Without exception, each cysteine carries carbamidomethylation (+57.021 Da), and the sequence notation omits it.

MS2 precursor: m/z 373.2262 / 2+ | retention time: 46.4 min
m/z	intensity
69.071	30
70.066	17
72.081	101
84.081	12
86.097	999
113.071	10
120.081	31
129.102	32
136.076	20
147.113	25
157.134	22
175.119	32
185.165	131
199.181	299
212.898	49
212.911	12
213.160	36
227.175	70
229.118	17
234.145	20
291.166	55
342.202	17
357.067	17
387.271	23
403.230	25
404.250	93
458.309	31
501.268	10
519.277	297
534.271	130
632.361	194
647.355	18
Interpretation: ILDLGSK
Est. probability: 95%
Formula: C33H60N8O11
Monoisotopic mass: 744.4382 Da
Precursor error: -0.4 ppm
Bond coverage: 6 of 6
Residues the ladder does not order: none
Peak labels: 86.097 [immonium L/I], 199.181 [a2], 519.277 [y5], 632.361 [y6], 404.250 [y4], 227.175 [b2], 291.166 [y3], 129.102 [y1-H2O], 147.113 [y1], 234.145 [y2], 229.118 [int(LD)], 342.202 [b3], 84.081 [immonium K-NH3], 501.268 [y5-H2O]

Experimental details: The biological material was derived from Cryptococcus neoformans VNI. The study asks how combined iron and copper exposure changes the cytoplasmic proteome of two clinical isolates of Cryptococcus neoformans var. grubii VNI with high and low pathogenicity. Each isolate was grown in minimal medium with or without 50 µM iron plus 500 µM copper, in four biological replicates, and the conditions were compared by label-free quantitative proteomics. Experimental condition: strain: clinical isolate 2807 (VNI); material: cytoplasmic protein extract of yeast cells; medium: minimal medium. Protease: trypsin. Spectra from Q Exactive HF.